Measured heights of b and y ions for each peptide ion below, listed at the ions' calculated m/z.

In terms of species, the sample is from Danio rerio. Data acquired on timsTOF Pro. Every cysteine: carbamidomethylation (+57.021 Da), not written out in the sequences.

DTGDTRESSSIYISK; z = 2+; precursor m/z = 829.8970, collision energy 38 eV
347.229 100 y3
510.292 16 y4
623.376 20 y5
710.408 51 y6
797.440 82 y7
862.354 42 b8
1013.515 55 y9
1149.502 35 b11
1312.565 25 b12
1512.681 18 b14

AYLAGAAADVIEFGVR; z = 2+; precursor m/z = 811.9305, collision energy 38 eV
175.119 3 y1
235.108 39 b2
274.187 5 y2
331.209 22 y3
348.192 100 b3
419.229 23 b4
476.250 17 b5
478.277 15 y4
547.287 37 b6
607.320 6 y5
618.325 11 b7
689.362 11 b8
720.404 38 y6
804.389 11 b9
819.472 7 y7
903.457 2 b10
934.499 93 y8
1005.536 3 y9
1016.541 5 b11
1076.573 3 y10
1145.584 2 b12
1147.611 8 y11
1204.632 5 y12
1292.652 1 b13
1388.753 2 y14

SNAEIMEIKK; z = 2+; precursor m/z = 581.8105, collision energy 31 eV
202.082 27 b2
273.119 8 b3
275.208 4 y2
388.292 46 y3
402.162 79 b4
515.246 13 b5
517.334 15 y4
646.286 29 b6
648.375 80 y5
761.459 100 y6
775.329 4 b7
888.413 4 b8
890.502 45 y7
961.539 25 y8
1075.582 7 y9

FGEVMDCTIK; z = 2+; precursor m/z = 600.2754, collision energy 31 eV
205.097 22 b2
260.197 7 y2
334.140 100 b3
361.245 47 y3
433.208 33 b4
521.275 45 y4
564.249 13 b5
636.302 48 y5
679.276 11 b6
767.343 56 y6
866.411 41 y7
995.454 14 y8
1052.475 28 y9

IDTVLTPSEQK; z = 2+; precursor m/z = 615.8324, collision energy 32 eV
229.118 14 b2
275.171 10 y2
330.166 42 b3
404.214 14 y3
429.234 16 b4
491.246 13 y4
542.318 15 b5
588.299 100 y5
643.366 2 b6
689.346 62 y6
740.419 3 b7
802.430 75 y7
901.499 6 y8
1002.547 5 y9
1117.573 5 y10

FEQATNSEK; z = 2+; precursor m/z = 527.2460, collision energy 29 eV
276.155 11 y2
277.118 34 b2
363.187 12 y3
405.177 16 b3
476.214 4 b4
477.230 19 y4
578.278 34 y5
649.315 100 y6
777.374 26 y7
906.416 11 y8
907.379 5 b8

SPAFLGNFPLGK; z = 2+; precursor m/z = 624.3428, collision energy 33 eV
256.129 10 b3
317.218 29 y3
403.198 37 b4
414.271 100 y4
516.282 23 b5
561.340 14 y5
573.303 10 b6
675.382 7 y6
687.346 21 b7
732.404 67 y7
834.414 13 b8
845.488 23 y8
992.556 12 y9
1063.594 18 y10
1160.646 6 y11

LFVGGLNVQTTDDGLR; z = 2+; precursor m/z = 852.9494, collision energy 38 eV
261.160 83 b2
360.228 74 b3
417.250 48 b4
474.271 74 b5
575.278 20 y5
587.355 54 b6
676.326 8 y6
701.398 58 b7
777.374 19 y7
800.466 44 b8
905.432 37 y8
928.525 19 b9
1004.501 19 y9
1029.573 22 b10
1118.544 100 y10
1130.620 36 b11
1231.628 35 y11
1288.649 41 y12
1345.671 41 y13
1444.739 18 y14

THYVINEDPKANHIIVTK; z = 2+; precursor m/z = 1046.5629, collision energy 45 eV
239.114 35 b2
248.160 12 y2
347.229 37 y3
402.177 100 b3
460.313 49 y4
501.246 50 b4
573.397 18 y5
614.330 47 b5
710.456 21 y6
728.373 19 b6
824.499 24 y7
857.415 17 b7
895.536 8 y8
972.442 31 b8
1120.684 32 y10
1197.590 8 b10
1235.711 21 y11
1364.753 3 y12
1478.796 13 y13
1591.880 3 y14

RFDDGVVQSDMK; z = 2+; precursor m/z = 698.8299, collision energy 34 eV
278.153 100 y2
393.180 19 y3
419.204 21 b3
480.212 83 y4
534.231 53 b4
591.252 69 b5
608.271 9 y5
690.321 48 b6
789.389 10 b7
863.429 9 y8
917.448 9 b8
978.456 21 y9
1119.506 21 b10

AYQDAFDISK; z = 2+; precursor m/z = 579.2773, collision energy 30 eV
234.145 24 y2
235.108 21 b2
347.229 17 y3
363.166 21 b3
462.256 39 y4
478.193 31 b4
549.230 12 b5
609.324 35 y5
680.361 37 y6
795.388 100 y7
923.447 63 y8
924.410 15 b8
1086.510 5 y9

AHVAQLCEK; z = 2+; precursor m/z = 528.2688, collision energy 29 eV
209.103 27 b2
276.155 14 y2
308.172 42 b3
379.209 21 b4
436.186 77 y3
507.267 24 b5
549.270 33 y4
620.352 82 b6
677.329 23 y5
748.366 100 y6
780.382 12 b7
847.434 75 y7
909.425 11 b8
984.493 12 y8

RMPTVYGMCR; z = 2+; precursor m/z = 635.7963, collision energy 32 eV
288.149 100 b2
335.150 30 y2
466.190 11 y3
486.249 11 b4
523.212 97 y4
585.318 51 b5
686.275 48 y5
748.381 51 b6
785.343 14 y6
805.403 27 b7
886.391 14 y7
936.443 30 b8
983.444 25 y8
1096.474 43 b9
1114.484 56 y9